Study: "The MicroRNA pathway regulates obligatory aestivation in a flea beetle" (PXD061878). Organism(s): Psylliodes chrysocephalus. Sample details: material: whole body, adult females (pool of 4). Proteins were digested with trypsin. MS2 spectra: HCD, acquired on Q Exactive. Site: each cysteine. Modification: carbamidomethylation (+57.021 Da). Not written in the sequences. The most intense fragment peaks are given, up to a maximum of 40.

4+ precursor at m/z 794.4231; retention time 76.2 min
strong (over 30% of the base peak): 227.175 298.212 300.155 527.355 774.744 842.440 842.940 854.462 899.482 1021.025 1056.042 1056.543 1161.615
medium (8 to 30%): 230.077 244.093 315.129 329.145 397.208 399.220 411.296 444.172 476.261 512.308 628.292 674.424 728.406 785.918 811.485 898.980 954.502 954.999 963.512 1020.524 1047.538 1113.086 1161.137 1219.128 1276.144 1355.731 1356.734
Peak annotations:
* 227.175 = b2+
* 298.212 = b3+
* 300.155 = int(AID)
* 315.129 = int(ADQ)
* 329.145 = int(DVN)
* 397.208 = int(DPIA)
* 399.220 = int(AIDV)
* 411.296 = b4+
* 444.172 = int(DVND)
* 527.355 = y5+
* 674.424 = y6+
* 811.485 = y7+
* 842.440 = y15++
* 842.940 = y15++ 13C
* 854.462 = b8+
* 898.980 = y16++
* 899.482 = y16++ 13C
* 954.502 = y17-NH3++
* 954.999 = y17-NH3++ 13C
* 1020.524 = y18++
* 1021.025 = y18++ 13C
* 1047.538 = y19-NH3++
* 1056.042 = y19++
* 1355.731 = y12+
* 1356.734 = y12+ 13C
ID: LIAIDVNDPIADQLNDVSDVDKHFPGLLK (strong)
Formula: C142H228N36O46; Intensity explained: 66%; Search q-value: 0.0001; Taxon: Psylliodes chrysocephalus; Measured neutral mass: 3173.663 Da